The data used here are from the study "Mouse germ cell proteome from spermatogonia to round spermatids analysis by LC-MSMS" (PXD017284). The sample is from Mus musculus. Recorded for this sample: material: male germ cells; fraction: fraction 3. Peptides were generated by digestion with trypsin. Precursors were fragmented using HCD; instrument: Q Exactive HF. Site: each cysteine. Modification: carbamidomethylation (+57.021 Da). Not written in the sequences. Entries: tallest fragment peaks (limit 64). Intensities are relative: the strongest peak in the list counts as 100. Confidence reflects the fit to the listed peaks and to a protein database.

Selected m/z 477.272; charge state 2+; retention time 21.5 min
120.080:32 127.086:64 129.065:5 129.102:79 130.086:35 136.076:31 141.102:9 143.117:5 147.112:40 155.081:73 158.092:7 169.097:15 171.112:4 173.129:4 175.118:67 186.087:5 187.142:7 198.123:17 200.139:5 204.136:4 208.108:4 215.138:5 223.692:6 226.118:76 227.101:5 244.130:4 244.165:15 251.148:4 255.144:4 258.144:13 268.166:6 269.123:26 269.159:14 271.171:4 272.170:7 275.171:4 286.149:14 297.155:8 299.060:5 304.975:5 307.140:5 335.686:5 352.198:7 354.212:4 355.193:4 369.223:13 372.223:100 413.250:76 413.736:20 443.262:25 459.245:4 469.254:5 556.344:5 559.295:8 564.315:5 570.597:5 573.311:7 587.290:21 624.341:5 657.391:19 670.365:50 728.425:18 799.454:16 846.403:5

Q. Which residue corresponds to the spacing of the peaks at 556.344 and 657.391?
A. The observed gap, 101.047, agrees with the residue mass of threonine (T), 101.048.

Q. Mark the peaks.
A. {"a2+": 127.086, "y1-H2O+": 129.102, "y1-NH3+": 130.086, "int. PA-CO": 141.102, "y1+": 147.112, "b2+": 155.081, "int. PA": 169.097, "int. TL-CO": 187.142, "a3+": 198.123, "b3-H2O+": 208.108, "int. TL": 215.138, "b3+": 226.118, "int. AAT": 244.130, "y2-NH3+": 258.144, "a4+": 269.159, "y2+": 275.171, "b4+": 297.155, "y3-H2O+": 354.212, "y3-NH3+": 355.193, "y3+": 372.223, "y4+": 443.262, "y5+": 556.344, "b7-H2O+": 564.315, "y6+": 657.391, "y7+": 728.425}

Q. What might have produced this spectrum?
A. GPAATLAPQK [firm]

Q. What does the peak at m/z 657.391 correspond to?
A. Ion: y6+. m/z: 657.391. Corresponds to the last 6 residues (TLAPQK), charge 1+.

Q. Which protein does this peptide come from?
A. Tryptophan--tRNA ligase, mitochondrial (Wars2, Q9CYK1), residues 22 to 31.